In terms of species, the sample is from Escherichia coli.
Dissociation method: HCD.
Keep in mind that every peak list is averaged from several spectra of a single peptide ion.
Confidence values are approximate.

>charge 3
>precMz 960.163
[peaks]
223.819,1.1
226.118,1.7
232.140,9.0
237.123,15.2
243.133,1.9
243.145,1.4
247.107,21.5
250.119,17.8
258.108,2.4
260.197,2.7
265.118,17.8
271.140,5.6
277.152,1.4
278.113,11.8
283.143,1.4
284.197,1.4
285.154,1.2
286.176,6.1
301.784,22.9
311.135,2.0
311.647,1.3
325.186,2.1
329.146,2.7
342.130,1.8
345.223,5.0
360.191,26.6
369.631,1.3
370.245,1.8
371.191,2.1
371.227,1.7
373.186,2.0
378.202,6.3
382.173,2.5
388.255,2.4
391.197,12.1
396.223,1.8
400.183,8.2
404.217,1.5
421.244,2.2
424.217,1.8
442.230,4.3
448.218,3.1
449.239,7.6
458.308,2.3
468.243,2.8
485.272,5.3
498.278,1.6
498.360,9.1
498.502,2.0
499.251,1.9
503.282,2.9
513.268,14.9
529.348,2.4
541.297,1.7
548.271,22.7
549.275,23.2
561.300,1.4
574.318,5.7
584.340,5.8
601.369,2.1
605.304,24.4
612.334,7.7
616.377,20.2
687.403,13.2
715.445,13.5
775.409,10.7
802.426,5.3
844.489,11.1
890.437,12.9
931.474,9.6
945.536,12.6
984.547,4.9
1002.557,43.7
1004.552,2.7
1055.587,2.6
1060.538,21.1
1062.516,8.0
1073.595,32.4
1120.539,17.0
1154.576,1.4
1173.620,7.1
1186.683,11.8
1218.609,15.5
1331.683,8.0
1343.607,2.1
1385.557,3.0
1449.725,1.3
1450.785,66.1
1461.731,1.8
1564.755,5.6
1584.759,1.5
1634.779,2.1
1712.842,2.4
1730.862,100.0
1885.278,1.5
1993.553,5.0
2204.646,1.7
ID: DVLLFVDNIYRY(ph)TLAGTEVSALLGR [35%] / DVLLFVDNIYRYT(ph)LAGTEVSALLGR [30%] / DVLLFVDNIY(ph)RYTLAGTEVSALLGR [30%]
The site of the modification is ambiguous.
Protein's organism: Escherichia coli
Labelled peaks for the leading candidate: 1002.557 (y10); 1073.595 (y11); 616.377 (y6); 715.445 (y7); 687.403 (b6); 945.536 (y9); 391.197 (int. NIY); 1186.683 (y12); 844.489 (y8); 232.140 (y2); 286.176 (int. TLA); 802.426 (b7); 345.223 (y3); 984.547 (y10-H2O); 442.230 (int. VDNI); 329.146 (int. VDN); 1055.587 (y11-H2O); 529.348 (y5); 458.308 (y4); 371.227 (int. VSAL); 284.197 (int. LLG)